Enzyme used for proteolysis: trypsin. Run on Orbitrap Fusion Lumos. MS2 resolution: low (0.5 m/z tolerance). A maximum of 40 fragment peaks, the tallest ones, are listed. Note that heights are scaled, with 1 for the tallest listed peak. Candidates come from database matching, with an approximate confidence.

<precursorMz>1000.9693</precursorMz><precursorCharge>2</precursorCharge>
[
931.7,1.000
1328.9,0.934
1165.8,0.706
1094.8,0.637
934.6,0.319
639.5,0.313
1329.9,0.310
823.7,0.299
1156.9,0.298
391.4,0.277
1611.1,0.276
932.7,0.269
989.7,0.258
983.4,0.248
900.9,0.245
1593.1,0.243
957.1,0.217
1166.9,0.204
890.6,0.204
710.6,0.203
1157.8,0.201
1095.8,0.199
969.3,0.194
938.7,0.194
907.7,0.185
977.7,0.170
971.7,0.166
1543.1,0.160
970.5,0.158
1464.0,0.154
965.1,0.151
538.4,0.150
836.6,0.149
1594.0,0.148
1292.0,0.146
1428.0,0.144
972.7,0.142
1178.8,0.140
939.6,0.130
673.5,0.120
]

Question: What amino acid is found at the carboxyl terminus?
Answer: That is lysine (K).

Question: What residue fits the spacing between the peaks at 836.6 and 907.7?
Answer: Observed 71.1, residue mass 71.0, matched to alanine (A).

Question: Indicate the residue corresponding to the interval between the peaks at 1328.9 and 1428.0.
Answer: Observed difference: 99.1. Matching residue: valine (V). Residue mass: 99.1.

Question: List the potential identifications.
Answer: TNNEDVYAVGDIATFPM[Oxidation]K
Confidence: 0.99

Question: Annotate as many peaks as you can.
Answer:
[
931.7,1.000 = ?
1328.9,0.934 = y12
1165.8,0.706 = y11
1094.8,0.637 = y10
934.6,0.319 = ?
639.5,0.313 = y5
1329.9,0.310 = y12+i
823.7,0.299 = y7
1156.9,0.298 = ?
391.4,0.277 = y3
1611.1,0.276 = b15
932.7,0.269 = ?
989.7,0.258 = b9-NH3
983.4,0.248 = ?
900.9,0.245 = ?
1593.1,0.243 = ?
957.1,0.217 = ?
1166.9,0.204 = y11+i
890.6,0.204 = b8-NH3
710.6,0.203 = y6
1157.8,0.201 = ?
1095.8,0.199 = y10+i
969.3,0.194 = ?
938.7,0.194 = y8
907.7,0.185 = b8
977.7,0.170 = y9-H2O
971.7,0.166 = ?
1543.1,0.160 = y14
970.5,0.158 = ?
1464.0,0.154 = b14
965.1,0.151 = ?
538.4,0.150 = y4
836.6,0.149 = b7
1594.0,0.148 = ?
1292.0,0.146 = ?
1428.0,0.144 = y13
972.7,0.142 = ?
1178.8,0.140 = b11
939.6,0.130 = y8+i
673.5,0.120 = b6
]